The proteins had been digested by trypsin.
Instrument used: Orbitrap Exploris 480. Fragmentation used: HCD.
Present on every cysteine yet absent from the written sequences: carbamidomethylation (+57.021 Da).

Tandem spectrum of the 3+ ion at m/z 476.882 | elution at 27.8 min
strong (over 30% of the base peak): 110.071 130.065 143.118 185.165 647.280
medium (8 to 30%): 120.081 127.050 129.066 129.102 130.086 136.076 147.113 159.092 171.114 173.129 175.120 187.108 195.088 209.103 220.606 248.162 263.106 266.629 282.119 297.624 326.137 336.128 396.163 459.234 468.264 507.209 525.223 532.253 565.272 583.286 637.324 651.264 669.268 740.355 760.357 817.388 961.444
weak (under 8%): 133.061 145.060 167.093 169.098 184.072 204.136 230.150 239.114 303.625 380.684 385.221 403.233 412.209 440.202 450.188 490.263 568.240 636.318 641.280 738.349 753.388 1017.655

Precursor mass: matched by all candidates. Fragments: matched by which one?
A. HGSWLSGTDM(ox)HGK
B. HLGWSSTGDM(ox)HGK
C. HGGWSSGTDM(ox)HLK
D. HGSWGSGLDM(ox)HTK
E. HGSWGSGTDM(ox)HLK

D, peptide HGSWGSGLDM(ox)HTK. b and y ions matched to peaks: 5 for A, 2 for B, 7 for C, 14 for D and 9 for E.

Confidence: secure, 98%
Assignments:
imm(H)	110.071
int GL-CO	143.118
y5	647.280
b7	669.268
b2	195.088
y1	147.113
b5	525.223
y5-CH4SO	583.286
b7-H2O	651.264
y1-H2O	129.102
imm(W)	159.092
y2	248.162
b7-H2O²⁺	326.137
b6-H2O²⁺	297.624
y4	532.253
y9	961.444
y1-NH3	130.086
b5-H2O	507.209
b3	282.119
y7	817.388
y4²⁺	266.629
y6	760.357
int GL	171.114
int GS-H2O	127.050
int HT	239.114
y7-CH4SO	753.388
a7	641.280
y3	385.221
y2-H2O	230.150
y6²⁺	380.684
b4-H2O	450.188
int GS	145.060
a2	167.093